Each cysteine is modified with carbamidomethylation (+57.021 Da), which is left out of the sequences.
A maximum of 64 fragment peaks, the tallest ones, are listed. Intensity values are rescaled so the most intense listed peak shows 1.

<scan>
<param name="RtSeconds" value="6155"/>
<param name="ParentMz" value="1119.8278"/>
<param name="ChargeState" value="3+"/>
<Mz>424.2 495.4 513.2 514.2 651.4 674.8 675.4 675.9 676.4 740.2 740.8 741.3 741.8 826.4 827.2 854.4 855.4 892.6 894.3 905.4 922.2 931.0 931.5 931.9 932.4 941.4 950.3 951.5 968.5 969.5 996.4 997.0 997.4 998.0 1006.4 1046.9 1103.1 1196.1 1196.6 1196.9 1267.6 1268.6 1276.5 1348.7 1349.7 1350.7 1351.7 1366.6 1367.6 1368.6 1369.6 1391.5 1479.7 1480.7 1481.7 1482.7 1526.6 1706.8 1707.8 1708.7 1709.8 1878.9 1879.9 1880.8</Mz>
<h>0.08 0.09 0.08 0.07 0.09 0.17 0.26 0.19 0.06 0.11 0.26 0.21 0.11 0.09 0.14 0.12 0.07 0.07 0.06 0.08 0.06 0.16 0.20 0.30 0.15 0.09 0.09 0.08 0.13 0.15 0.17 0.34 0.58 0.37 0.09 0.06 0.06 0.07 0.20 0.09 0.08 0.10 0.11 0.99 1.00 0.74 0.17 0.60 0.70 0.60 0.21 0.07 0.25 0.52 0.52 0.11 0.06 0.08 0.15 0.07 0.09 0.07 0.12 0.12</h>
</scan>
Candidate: CTGLFQTCPSDVPSGVTAMPQCALQDASSGSK [0.90]
Chemical formula: C137H221N39O51S4
Calculated mass: 3356.4781 Da
Precursor error: -4.9 ppm
Explained intensity: 40%
Bond coverage: 8 of 31
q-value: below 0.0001
Neutral mass: 3356.462 Da
Stretches of unproven order: C1-C8, P9-D11, P13-V16, T17-A18, P20-A23, L24-Q25, D26-K32
Explained peaks:
* 651.4 = y7
* 674.8 = y13 2+
* 826.4 = y16 2+
* 892.6 = y9
* 931.0 = b18-H2O 2+
* 950.3 = b8-H2O
* 968.5 = b8
* 996.4 = y20 2+ or b19-H2O 2+
* 1267.6 = b11
* 1348.7 = y13
* 1349.7 = b12-NH3
* 1350.7 = b12-NH3 isotope
* 1366.6 = b12
* 1479.7 = y14
* 1481.7 = b28-H2O 2+
* 1706.8 = b16
* 1878.9 = b18

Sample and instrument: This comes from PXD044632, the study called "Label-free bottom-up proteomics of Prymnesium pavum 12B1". Organism of origin: Prymnesium parvum. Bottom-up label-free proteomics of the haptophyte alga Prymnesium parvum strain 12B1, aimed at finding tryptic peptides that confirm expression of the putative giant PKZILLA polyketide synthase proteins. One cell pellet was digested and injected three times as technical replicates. Experimental condition: strain: 12B1; material: lyophilized cell pellet; extract: tryptic peptides (urea/SDS lysate). Proteins were subjected to digestion with trypsin. Acquired on Orbitrap Fusion with CID. Fragment masses are of low resolution, good to about 0.5 m/z.